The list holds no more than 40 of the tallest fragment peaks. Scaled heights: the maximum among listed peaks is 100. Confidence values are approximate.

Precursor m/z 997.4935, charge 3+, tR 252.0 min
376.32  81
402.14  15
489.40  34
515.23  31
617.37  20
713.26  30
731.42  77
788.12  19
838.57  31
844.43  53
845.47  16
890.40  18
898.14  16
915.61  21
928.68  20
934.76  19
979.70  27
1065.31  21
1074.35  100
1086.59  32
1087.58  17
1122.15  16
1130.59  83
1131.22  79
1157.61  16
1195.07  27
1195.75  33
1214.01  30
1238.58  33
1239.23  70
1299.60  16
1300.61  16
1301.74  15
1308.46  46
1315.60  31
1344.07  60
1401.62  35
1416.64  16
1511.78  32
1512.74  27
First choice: [+42.0106]-M[+15.9949]DPLSELQDDLTLDDTSQALNQLK[+229.1629] - confident
Modified residues: acetylation on the N-terminus, oxidation on M1 and a TMT 6/10/11-plex tag on K24 | Formula: C123[13C]4H209N30[15N]O49S | Theoretical neutral mass: 2989.4641 Da | Bond coverage: 12 of 23 | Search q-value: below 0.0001 | Residues whose order the peaks leave open: E6-L7, Q8-L11, L13-Q18, A19-N21
Explained peaks:
376.32 → y1
489.40 → y2
617.37 → y3
915.61 → y6
788.12 → y12(2+)
838.57 → y13(2+)
1195.07 → y19(2+)
1238.58 → y20(2+)
1344.07 → y22(2+)
1401.62 → y23(2+)
402.14 → b3
515.23 → b4
844.43 → b7
1315.60 → b11
1416.64 → b12
1308.46 → b23(2+)
713.26 → b6-H2O
731.42 → y4 or b6
1065.31 → y17-H2O(2+) or b19-H2O(2+)
1074.35 → y17(2+) or b19(2+)
1299.60 → b23-H2O(2+) or b23-NH3(2+)
845.47 → b7 M+1

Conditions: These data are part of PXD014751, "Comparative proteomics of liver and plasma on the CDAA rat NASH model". The sample derives from Rattus norvegicus. Sample conditions: strain: Han Wistar (RjHan:WI); time: 12 weeks on diet; diet: CDAA and CSAA animals mixed in one TMT plex. Digestion protease: trypsin. Instrument: Orbitrap Fusion Lumos (fragmentation by CID). Fragment masses are of low resolution, good to about 0.5 m/z.